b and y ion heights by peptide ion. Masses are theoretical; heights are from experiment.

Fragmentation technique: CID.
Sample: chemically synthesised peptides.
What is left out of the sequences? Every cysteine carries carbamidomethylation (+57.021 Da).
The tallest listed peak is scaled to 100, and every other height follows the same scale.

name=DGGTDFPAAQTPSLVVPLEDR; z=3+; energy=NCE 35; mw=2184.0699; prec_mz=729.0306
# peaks
ion 210.10: 1 y3++
ion 230.08: 6 b3
ion 290.15: 6 y2
ion 315.17: 13 y5++
ion 331.12: 19 b4
ion 364.70: 8 y6++
ion 414.23: 3 y7++
ion 419.19: 5 y3
ion 446.15: 20 b5
ion 514.29: 6 y9++
ion 532.27: 12 y4
ion 562.82: 18 y10++
ion 593.22: 66 b6
ion 613.34: 56 y11++
ion 629.33: 100 y5
ion 677.37: 6 y12++
ion 690.27: 14 b7
ion 712.89: 33 y13++
ion 728.39: 1 y6
ion 748.41: 5 y14++
ion 761.31: 48 b8
ion 796.94: 11 y15++
ion 827.46: 18 y7
ion 832.35: 6 b9
ion 870.47: 13 y16++
ion 927.98: 12 y17++
ion 940.55: 8 y8
ion 1007.02: 5 y19++
ion 1027.58: 7 y9
ion 1035.53: 5 y20++
ion 1061.45: 4 b11
ion 1124.63: 4 y10
ion 1158.51: 4 b12
ion 1225.68: 2 y11
ion 1245.54: 1 b13
ion 1358.62: 2 b14
ion 1457.69: 1 b15
ion 1556.76: 1 b16
END

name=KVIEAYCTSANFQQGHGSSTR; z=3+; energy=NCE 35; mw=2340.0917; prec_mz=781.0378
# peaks
ion 228.17: 1 b2
ion 254.13: 1 y5++
ion 271.17: 1 b5++
ion 276.17: 1 y2
ion 322.66: 3 y6++
ion 341.25: 4 b3
ion 351.17: 1 y7++
ion 363.20: 3 y3
ion 415.20: 2 y8++
ion 450.23: 5 y4
ion 470.30: 7 b4
ion 479.23: 1 y9++
ion 483.24: 2 b8++
ion 507.25: 24 y5
ion 541.33: 8 b5
ion 552.76: 10 y10++
ion 562.28: 1 b10++
ion 609.78: 6 y11++
ion 619.30: 2 b11++
ion 644.31: 13 y6
ion 645.30: 9 y12++
ion 688.82: 8 y13++
ion 692.83: 6 b12++
ion 701.33: 31 y7
ion 704.40: 9 b6
ion 739.34: 19 y14++
ion 819.36: 26 y15++
ion 829.39: 22 y8
ion 849.40: 2 b15++
ion 864.43: 6 b7
ion 900.89: 52 y16++
ion 917.93: 10 b16++
ion 936.41: 51 y17++
ion 946.44: 4 b17++
ion 957.45: 14 y9
ion 965.48: 5 b8
ion 989.96: 3 b18++
ion 1000.93: 48 y18++
ion 1033.47: 2 b19++
ion 1052.51: 4 b9
ion 1057.47: 100 y19++
ion 1084.00: 2 b20++
ion 1104.52: 8 y10
ion 1107.01: 51 y20++
ion 1123.55: 5 b10
ion 1218.56: 7 y11
ion 1237.59: 6 b11
ion 1289.60: 3 y12
ion 1376.63: 3 y13
ion 1384.66: 3 b12
ion 1477.68: 2 y14
ion 1512.72: 2 b13
ion 1637.71: 1 y15
ion 1640.77: 1 b14
ion 1697.80: 1 b15
ion 1800.77: 1 y16
ion 1871.81: 1 y17
END

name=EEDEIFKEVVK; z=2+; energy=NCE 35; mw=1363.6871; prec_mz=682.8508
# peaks
ion 246.18: 14 y2
ion 259.09: 3 b2
ion 345.25: 14 y3
ion 374.12: 4 b3
ion 375.23: 4 y6++
ion 431.77: 7 y7++
ion 446.21: 1 b7++
ion 474.29: 25 y4
ion 496.29: 29 y8++
ion 503.16: 13 b4
ion 510.73: 2 b8++
ion 553.81: 76 y9++
ion 602.39: 31 y5
ion 609.80: 16 b10++
ion 616.25: 12 b5
ion 618.33: 40 y10++
ion 749.46: 100 y6
ion 763.31: 8 b6
ion 862.54: 46 y7
ion 891.41: 7 b7
ion 991.58: 21 y8
ion 1020.45: 14 b8
ion 1106.61: 25 y9
ion 1119.52: 20 b9
ion 1218.59: 28 b10
ion 1235.65: 2 y10
END

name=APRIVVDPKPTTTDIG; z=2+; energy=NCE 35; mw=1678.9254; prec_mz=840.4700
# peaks
ion 304.15: 1 y3
ion 325.20: 1 b3
ion 405.20: 1 y4
ion 438.28: 1 b4
ion 465.25: 1 y9++
ion 488.80: 1 b9++
ion 506.25: 1 y5
ion 537.33: 1 b10++
ion 537.35: 1 b5
ion 572.30: 1 y11++
ion 607.29: 1 y6
ion 621.83: 1 y12++
ion 636.42: 3 b6
ion 638.37: 1 b12++
ion 678.37: 1 y13++
ion 688.90: 1 b13++
ion 704.35: 7 y7
ion 746.41: 5 b14++
ion 751.45: 100 b7
ion 756.43: 1 y14++
ion 802.95: 8 b15++
ion 804.95: 1 y15++
ion 832.44: 1 y8
ion 848.50: 1 b8
ion 929.49: 77 y9
ion 976.59: 5 b9
ion 1044.52: 1 y10
ion 1073.65: 1 b10
ion 1143.59: 1 y11
ion 1174.69: 1 b11
ion 1242.66: 1 y12
ion 1275.74: 1 b12
ion 1355.74: 1 y13
ion 1376.79: 1 b13
ion 1491.82: 1 b14
ion 1511.84: 1 y14
END

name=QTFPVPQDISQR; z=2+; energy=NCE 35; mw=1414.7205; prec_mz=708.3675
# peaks
ion 230.11: 1 b2
ion 303.18: 6 y2
ion 377.18: 2 b3
ion 390.21: 18 y3
ion 422.22: 38 y7++
ion 474.23: 3 b4
ion 503.29: 10 y4
ion 520.28: 100 y9++
ion 573.30: 5 b5
ion 593.81: 98 y10++
ion 618.32: 10 y5
ion 644.34: 16 y11++
ion 670.36: 10 b6
ion 746.38: 5 y6
ion 798.41: 3 b7
ion 843.43: 62 y7
ion 913.44: 3 b8
ion 942.50: 4 y8
ion 1026.53: 23 b9
ion 1039.55: 17 y9
ion 1113.56: 15 b10
ion 1186.62: 10 y10
ion 1241.62: 5 b11
ion 1287.67: 3 y11
END

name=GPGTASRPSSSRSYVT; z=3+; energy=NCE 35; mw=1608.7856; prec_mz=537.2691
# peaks
ion 155.08: 2 b2
ion 212.10: 4 b3
ion 219.13: 1 y2
ion 313.15: 9 b4
ion 313.17: 9 y5++
ion 314.16: 3 b7++
ion 356.68: 1 y6++
ion 362.69: 1 b8++
ion 382.20: 1 y3
ion 384.19: 6 b5
ion 400.20: 1 y7++
ion 406.21: 1 b9++
ion 443.72: 1 y8++
ion 469.23: 2 y4
ion 471.22: 2 b6
ion 493.24: 2 b11++
ion 570.29: 5 y10++
ion 571.29: 3 b12++
ion 613.81: 38 y11++
ion 625.33: 1 y5
ion 627.32: 1 b7
ion 649.33: 70 y12++
ion 696.34: 11 b14++
ion 699.85: 38 y13++
ion 712.36: 1 y6
ion 728.36: 94 y14++
ion 745.87: 100 b15++
ion 799.39: 1 y7
ion 811.41: 1 b9
ion 886.43: 1 y8
ion 898.44: 1 b10
ion 983.48: 2 y9
ion 985.47: 1 b11
END

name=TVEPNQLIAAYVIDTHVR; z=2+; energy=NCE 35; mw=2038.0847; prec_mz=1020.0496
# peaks
ion 330.17: 1 b3
ion 411.25: 5 y3
ion 427.22: 1 b4
ion 512.29: 22 y4
ion 537.29: 3 y9++
ion 541.26: 2 b5
ion 572.81: 1 y10++
ion 627.32: 27 y5
ion 629.35: 2 y11++
ion 669.32: 4 b6
ion 740.40: 35 y6
ion 749.92: 6 y13++
ion 782.40: 10 b7
ion 806.94: 2 y14++
ion 839.47: 45 y7
ion 855.47: 100 y15++
ion 883.46: 1 b16++
ion 895.49: 14 b8
ion 919.99: 49 y16++
ion 932.99: 4 b17++
ion 966.53: 11 b9
ion 969.53: 1 y17++
ion 1002.54: 84 y8
ion 1037.56: 5 b10
ion 1073.57: 52 y9
ion 1144.61: 96 y10
ion 1200.63: 9 b11
ion 1257.69: 50 y11
ion 1299.69: 7 b12
ion 1370.78: 19 y12
ion 1412.78: 3 b13
ion 1498.84: 4 y13
ion 1527.81: 5 b14
ion 1612.88: 3 y14
ion 1628.85: 2 b15
ion 1709.93: 7 y15
ion 1765.91: 3 b16
ion 1838.98: 1 y16
ion 1864.98: 5 b17
END

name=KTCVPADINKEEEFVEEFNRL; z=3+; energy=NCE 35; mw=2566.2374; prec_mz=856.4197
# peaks
ion 245.13: 1 b4++
ion 288.20: 1 y2
ion 329.17: 1 b6++
ion 339.68: 1 y5++
ion 390.18: 1 b3
ion 402.25: 5 y3
ion 404.20: 1 y6++
ion 443.23: 1 b8++
ion 489.25: 15 b4
ion 500.25: 1 b9++
ion 527.27: 1 y8++
ion 549.31: 16 y4
ion 564.30: 1 b10++
ion 586.30: 1 b5
ion 628.82: 8 b11++
ion 656.31: 1 y10++
ion 657.34: 4 b6
ion 678.36: 25 y5
ion 693.34: 10 b12++
ion 757.86: 9 b13++
ion 772.37: 19 b7
ion 784.88: 9 y12++
ion 807.40: 54 y6
ion 831.40: 12 b14++
ion 841.90: 5 y13++
ion 880.93: 20 b15++
ion 885.45: 10 b8
ion 898.45: 31 y14++
ion 906.47: 27 y7
ion 945.45: 12 b16++
ion 955.96: 3 y15++
ion 991.48: 4 y16++
ion 999.49: 8 b9
ion 1009.97: 6 b17++
ion 1040.01: 100 y17++
ion 1053.54: 28 y8
ion 1083.51: 7 b18++
ion 1089.54: 12 y18++
ion 1127.59: 5 b10
ion 1140.53: 4 b19++
ion 1169.55: 21 y19++
ion 1182.58: 16 y9
ion 1218.58: 1 b20++
ion 1220.08: 53 y20++
ion 1256.63: 2 b11
ion 1311.62: 14 y10
ion 1385.67: 1 b12
ion 1440.66: 10 y11
ion 1514.72: 1 b13
ion 1568.76: 1 y12
ion 1661.78: 1 b14
ion 1682.80: 1 y13
ion 1760.85: 1 b15
ion 1795.89: 1 y14
ion 1910.91: 1 y15
END

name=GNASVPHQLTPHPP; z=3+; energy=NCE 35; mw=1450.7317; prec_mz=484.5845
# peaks
ion 172.07: 5 b2
ion 213.12: 2 y2
ion 224.12: 1 y4++
ion 243.11: 7 b3
ion 274.64: 1 y5++
ion 330.14: 2 b4
ion 331.19: 1 y6++
ion 332.16: 1 b7++
ion 350.18: 1 y3
ion 395.22: 3 y7++
ion 396.19: 1 b8++
ion 429.21: 6 b5
ion 447.24: 3 y4
ion 452.74: 1 b9++
ion 463.75: 4 y8++
ion 503.26: 3 b10++
ion 512.27: 100 y9++
ion 526.26: 1 b6
ion 548.28: 2 y5
ion 561.81: 37 y10++
ion 605.32: 69 y11++
ion 620.32: 1 b12++
ion 640.84: 62 y12++
ion 661.37: 1 y6
ion 663.32: 1 b7
ion 668.84: 1 b13++
ion 789.43: 1 y7
ion 791.38: 1 b8
ion 904.46: 1 b9
ion 926.48: 1 y8
ion 1005.51: 1 b10
ion 1023.54: 1 y9
END